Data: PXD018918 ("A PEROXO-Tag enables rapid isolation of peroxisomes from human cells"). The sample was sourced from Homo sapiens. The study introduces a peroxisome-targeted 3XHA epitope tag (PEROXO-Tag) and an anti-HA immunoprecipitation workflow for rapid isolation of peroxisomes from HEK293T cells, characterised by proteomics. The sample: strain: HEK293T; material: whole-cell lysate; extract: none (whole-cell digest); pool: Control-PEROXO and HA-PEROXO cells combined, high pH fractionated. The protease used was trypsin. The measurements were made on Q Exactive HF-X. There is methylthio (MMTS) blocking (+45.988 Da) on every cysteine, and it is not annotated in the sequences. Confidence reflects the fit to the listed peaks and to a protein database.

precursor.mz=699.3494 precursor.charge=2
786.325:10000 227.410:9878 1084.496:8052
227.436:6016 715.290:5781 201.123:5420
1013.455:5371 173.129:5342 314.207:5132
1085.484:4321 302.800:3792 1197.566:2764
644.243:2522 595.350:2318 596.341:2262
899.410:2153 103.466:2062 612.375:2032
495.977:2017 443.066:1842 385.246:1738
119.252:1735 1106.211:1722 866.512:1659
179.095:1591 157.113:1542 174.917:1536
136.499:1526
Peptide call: SLIANLAAANCYK [99%]
PTMs: only the fixed ones | Calculated mass: 1396.6843 Da | Error: -0.0 ppm | Intensity explained: 57% | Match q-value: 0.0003 | From protein: Adenosine kinase (ADK, P55263) | Residues: 150-162 | Precursor neutral mass: 1396.684 Da | Order not fixed by the main ion series: S1-L2, A9-K13
Assignments: a2+ at 173.13 | b2+ at 201.12 | b3+ at 314.21 | b4+ at 385.25 | b6-NH3+ at 595.35 | b6+ at 612.38 | y5+ at 644.24 | y6+ at 715.29 | y7+ at 786.33 | y8+ at 899.41 | y9+ at 1013.46 | y10+ at 1084.50 | y11+ at 1197.57